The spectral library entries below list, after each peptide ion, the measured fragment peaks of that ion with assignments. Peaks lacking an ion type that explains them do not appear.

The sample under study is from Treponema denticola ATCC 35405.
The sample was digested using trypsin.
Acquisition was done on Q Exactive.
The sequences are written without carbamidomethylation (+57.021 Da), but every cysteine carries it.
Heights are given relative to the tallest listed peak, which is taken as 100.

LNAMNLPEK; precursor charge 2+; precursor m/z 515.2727
MZ 129.102 | I 100 | assignment y1-H2O+; MZ 130.086 | I 33 | assignment y1-NH3+; MZ 147.113 | I 47 | assignment y1+; MZ 200.139 | I 35 | assignment a2+; MZ 211.108 | I 12 | assignment b2-NH3+; MZ 228.134 | I 26 | assignment b2+;
MZ 258.145 | I 10 | assignment y2-H2O+; MZ 271.177 | I 9 | assignment a3+; MZ 276.154 | I 9 | assignment y2+; MZ 299.170 | I 6 | assignment b3+; MZ 317.127 | I 15 | assignment internal NAM; MZ 373.208 | I 61 | assignment y3+;
MZ 486.291 | I 9 | assignment y4+; MZ 544.264 | I 7 | assignment b5+; MZ 600.335 | I 6 | assignment y5+; MZ 731.377 | I 6 | assignment y6+; MZ 802.406 | I 12 | assignment y7+
Probability correct: 99%

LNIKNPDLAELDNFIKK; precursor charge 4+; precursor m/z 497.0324
MZ 120.081 | I 53 | assignment imm. F; MZ 129.102 | I 100 | assignment y1-H2O+; MZ 130.086 | I 11 | assignment y1-NH3+; MZ 147.113 | I 21 | assignment y1+; MZ 200.139 | I 21 | assignment a2+; MZ 211.107 | I 11 | assignment b2-NH3+;
MZ 228.134 | I 32 | assignment b2+; MZ 275.207 | I 21 | assignment y2+; MZ 326.170 | I 9 | assignment internal PDL; MZ 377.146 | I 12 | assignment internal DNF; MZ 388.292 | I 6 | assignment y3+; MZ 398.219 | I 6 | assignment b7++;
MZ 455.225 | I 7 | assignment internal KNPD; MZ 490.226 | I 6 | assignment internal LDNF; MZ 494.778 | I 6 | assignment y8-H2O++; MZ 535.360 | I 6 | assignment y4+; MZ 566.331 | I 10 | assignment b5-NH3+; MZ 583.355 | I 6 | assignment b5+;
MZ 649.404 | I 10 | assignment y5+; MZ 764.432 | I 15 | assignment y6+; MZ 1006.557 | I 9 | assignment y8+; MZ 1077.592 | I 7 | assignment y9+
Probability correct: 99%

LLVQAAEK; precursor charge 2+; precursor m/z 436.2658
MZ 129.102 | I 31 | assignment y1-H2O+; MZ 130.086 | I 15 | assignment y1-NH3+; MZ 143.082 | I 6 | assignment internal AA; MZ 147.113 | I 33 | assignment y1+; MZ 172.109 | I 4 | assignment internal QA-CO; MZ 173.092 | I 3 | assignment internal AE-CO;
MZ 185.165 | I 19 | assignment internal LV-CO; MZ 199.180 | I 100 | assignment a2+; MZ 200.103 | I 10 | assignment internal QA; MZ 200.139 | I 15 | assignment internal VQ-CO; MZ 201.087 | I 9 | assignment internal AE; MZ 213.159 | I 5 | assignment internal LV;
MZ 227.175 | I 34 | assignment b2+; MZ 228.134 | I 37 | assignment internal VQ; MZ 254.113 | I 5 | assignment internal AAE-H2O; MZ 258.145 | I 28 | assignment y2-H2O+; MZ 264.642 | I 2 | assignment y5-H2O++; MZ 271.141 | I 9 | assignment internal QAA;
MZ 272.124 | I 7 | assignment internal AAE; MZ 276.155 | I 19 | assignment y2+; MZ 299.171 | I 34 | assignment internal VQA; MZ 341.218 | I 6 | assignment internal LVQ; MZ 347.192 | I 30 | assignment y3+; MZ 370.206 | I 9 | assignment internal VQAA;
MZ 400.182 | I 10 | assignment internal QAAE; MZ 412.257 | I 5 | assignment internal LVQA; MZ 418.229 | I 44 | assignment y4+; MZ 528.279 | I 13 | assignment y5-H2O+; MZ 529.261 | I 21 | assignment y5-NH3+; MZ 546.289 | I 17 | assignment y5+;
MZ 645.356 | I 48 | assignment y6+; MZ 758.439 | I 10 | assignment y7+
Probability correct: 99%

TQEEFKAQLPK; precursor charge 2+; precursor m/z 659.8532
MZ 120.080 | I 13 | assignment imm. F; MZ 129.102 | I 72 | assignment y1-H2O+; MZ 130.086 | I 15 | assignment y1-NH3+; MZ 147.113 | I 37 | assignment y1+; MZ 200.103 | I 14 | assignment internal AQ; MZ 202.118 | I 6 | assignment a2+;
MZ 212.103 | I 12 | assignment b2-H2O+; MZ 213.087 | I 10 | assignment b2-NH3+; MZ 226.155 | I 25 | assignment y2-H2O+; MZ 230.113 | I 64 | assignment b2+; MZ 241.082 | I 9 | assignment internal EE-H2O; MZ 242.148 | I 4 | assignment internal QL;
MZ 244.165 | I 100 | assignment y2+; MZ 258.108 | I 4 | assignment internal QE; MZ 259.091 | I 10 | assignment internal EE; MZ 276.170 | I 11 | assignment internal FK; MZ 313.186 | I 10 | assignment internal AQL; MZ 341.145 | I 4 | assignment b3-H2O+;
MZ 342.131 | I 4 | assignment b3-NH3+; MZ 357.250 | I 13 | assignment y3+; MZ 359.155 | I 12 | assignment b3+; MZ 406.160 | I 4 | assignment internal EEF; MZ 441.282 | I 14 | assignment internal KAQL; MZ 485.305 | I 5 | assignment y4+;
MZ 488.199 | I 8 | assignment b4+; MZ 556.345 | I 15 | assignment y5+; MZ 600.823 | I 5 | assignment y10-NH3++; MZ 635.266 | I 3 | assignment b5+; MZ 684.442 | I 9 | assignment y6+; MZ 816.388 | I 6 | assignment b7-H2O+;
MZ 831.508 | I 9 | assignment y7+; MZ 834.392 | I 4 | assignment b7+; MZ 960.550 | I 7 | assignment y8+; MZ 1089.595 | I 9 | assignment y9+
Probability correct: 99%

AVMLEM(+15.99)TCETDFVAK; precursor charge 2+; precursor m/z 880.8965
MZ 120.081 | I 22 | assignment imm. F; MZ 129.102 | I 33 | assignment y1-H2O+; MZ 130.086 | I 18 | assignment y1-NH3+; MZ 133.043 | I 5 | assignment imm. C(cam); MZ 143.118 | I 69 | assignment a2+; MZ 147.113 | I 33 | assignment y1+;
MZ 171.113 | I 100 | assignment b2+; MZ 200.139 | I 8 | assignment y2-H2O+; MZ 201.124 | I 5 | assignment y2-NH3+; MZ 203.121 | I 5 | assignment internal VM-CO; MZ 215.139 | I 11 | assignment internal LE-CO; MZ 217.081 | I 6 | assignment internal TD;
MZ 217.137 | I 71 | assignment internal ML-CO; MZ 218.150 | I 56 | assignment y2+; MZ 231.116 | I 6 | assignment internal VM; MZ 243.134 | I 16 | assignment internal LE; MZ 245.132 | I 29 | assignment internal ML; MZ 249.090 | I 7 | assignment internal M(+15.99)T;
MZ 259.074 | I 10 | assignment internal EM(+15.99)-H2O; MZ 262.086 | I 8 | assignment internal TC; MZ 277.086 | I 11 | assignment internal EM(+15.99); MZ 290.081 | I 9 | assignment internal CE; MZ 302.153 | I 72 | assignment b3+; MZ 317.218 | I 21 | assignment y3+;
MZ 362.171 | I 5 | assignment internal DFV; MZ 364.150 | I 8 | assignment internal TDF; MZ 374.174 | I 17 | assignment internal MLE; MZ 387.243 | I 5 | assignment a4+; MZ 390.170 | I 6 | assignment internal LEM(+15.99); MZ 391.128 | I 10 | assignment internal TCE;
MZ 415.238 | I 9 | assignment b4+; MZ 464.287 | I 36 | assignment y4+; MZ 506.154 | I 10 | assignment internal CETD; MZ 579.314 | I 15 | assignment y5+; MZ 680.362 | I 22 | assignment y6+; MZ 809.406 | I 16 | assignment y7+;
MZ 969.436 | I 22 | assignment y8+; MZ 1052.467 | I 5 | assignment y9-H2O+; MZ 1070.483 | I 25 | assignment y9+; MZ 1153.518 | I 20 | assignment y10-CH4SO+; MZ 1217.519 | I 10 | assignment y10+; MZ 1282.563 | I 20 | assignment y11-CH4SO+;
MZ 1346.557 | I 10 | assignment y11+; MZ 1395.654 | I 8 | assignment y12-CH4SO+
Probability correct: 99%